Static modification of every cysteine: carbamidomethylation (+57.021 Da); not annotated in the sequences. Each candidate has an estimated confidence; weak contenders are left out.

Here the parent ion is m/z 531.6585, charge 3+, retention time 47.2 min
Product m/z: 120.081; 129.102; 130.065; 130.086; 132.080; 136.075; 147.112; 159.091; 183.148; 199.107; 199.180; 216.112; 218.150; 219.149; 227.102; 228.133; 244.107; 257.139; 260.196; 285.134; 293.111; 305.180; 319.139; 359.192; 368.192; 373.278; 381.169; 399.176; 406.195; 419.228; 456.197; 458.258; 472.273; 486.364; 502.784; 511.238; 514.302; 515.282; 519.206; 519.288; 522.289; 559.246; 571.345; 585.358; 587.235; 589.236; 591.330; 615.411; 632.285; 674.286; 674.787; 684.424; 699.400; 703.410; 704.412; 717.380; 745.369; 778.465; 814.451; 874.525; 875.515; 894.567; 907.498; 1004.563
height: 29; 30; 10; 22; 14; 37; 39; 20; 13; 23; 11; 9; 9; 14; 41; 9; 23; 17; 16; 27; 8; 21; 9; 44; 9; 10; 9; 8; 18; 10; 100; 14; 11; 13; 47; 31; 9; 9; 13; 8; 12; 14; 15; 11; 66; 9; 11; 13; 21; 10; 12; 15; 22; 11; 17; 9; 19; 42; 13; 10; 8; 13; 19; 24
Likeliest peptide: KSEIIQPLVIIPDK, 99%
Modifications: none
Monoisotopic mass: 1591.9549 Da
Precursor error: -0.8 ppm
Intensity explained: 21%
Cleavages seen: 8 of 13
Precursor neutral mass: 1591.954 Da
Peaks accounted for: {"129.10": "y1-18", "130.09": "y1-17", "147.11": "y1", "199.11": "b2-17", "359.19": "y3", "458.26": "b4", "472.27": "y4", "571.35": "b5", "585.36": "y5", "684.42": "y6", "699.40": "b6", "894.57": "y8"}

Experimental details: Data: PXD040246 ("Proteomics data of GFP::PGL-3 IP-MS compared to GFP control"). This one is from Caenorhabditis elegans. Experimental condition: material: embryos; treatment: heat stress (26 °C); extract: GFP-Trap immunoprecipitation. Peptides were produced with trypsin as the protease. Spectra were acquired by HCD fragmentation; the instrument was Orbitrap Exploris 480.